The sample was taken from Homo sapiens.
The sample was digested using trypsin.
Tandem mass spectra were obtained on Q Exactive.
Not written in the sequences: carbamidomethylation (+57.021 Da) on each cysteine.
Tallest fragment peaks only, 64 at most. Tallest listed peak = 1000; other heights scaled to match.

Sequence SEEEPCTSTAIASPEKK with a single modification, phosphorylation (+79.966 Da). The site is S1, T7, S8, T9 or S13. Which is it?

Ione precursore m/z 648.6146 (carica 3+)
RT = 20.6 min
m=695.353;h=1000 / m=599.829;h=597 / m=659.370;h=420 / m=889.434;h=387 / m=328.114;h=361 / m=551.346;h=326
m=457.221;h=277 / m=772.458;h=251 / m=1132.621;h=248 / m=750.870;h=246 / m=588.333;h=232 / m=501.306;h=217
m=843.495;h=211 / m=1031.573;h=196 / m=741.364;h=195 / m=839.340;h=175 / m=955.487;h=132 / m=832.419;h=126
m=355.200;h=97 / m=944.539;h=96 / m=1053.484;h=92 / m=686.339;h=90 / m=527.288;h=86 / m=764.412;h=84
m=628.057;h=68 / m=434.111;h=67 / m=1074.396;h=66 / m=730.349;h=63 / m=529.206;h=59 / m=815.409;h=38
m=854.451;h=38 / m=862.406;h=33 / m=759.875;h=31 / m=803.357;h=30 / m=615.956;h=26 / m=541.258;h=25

The peptide is S(ph)EEEPCTSTAIASPEKK; the site is S1. y13++ at 695.353, y14++ at 759.875 and y11+ at 1132.621 will fit S1 but will not fit T7. Modification at S1 explains y13++ at 695.353, y10+ at 1031.573 and y11+ at 1132.621; modification at S8 does not. y13++ at 695.353, y10+ at 1031.573 and y11+ at 1132.621: consistent with S1, not with T9.

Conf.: very high, 99%
Assignments: b3-H3PO4+ = 328.114 | internal PEK = 355.200 | y4+ = 501.306 | y5+ = 588.333 | precursor-H3PO4+++ = 615.956 | y6+ = 659.370 | y13-H2O++ = 686.339 | y13++ = 695.353 | y14-H2O++ = 750.870 | y14++ = 759.875 | y7+ = 772.458 | y8+ = 843.495 | y9+ = 944.539 | y10+ = 1031.573 | b10-H3PO4+ = 1074.396 | y11+ = 1132.621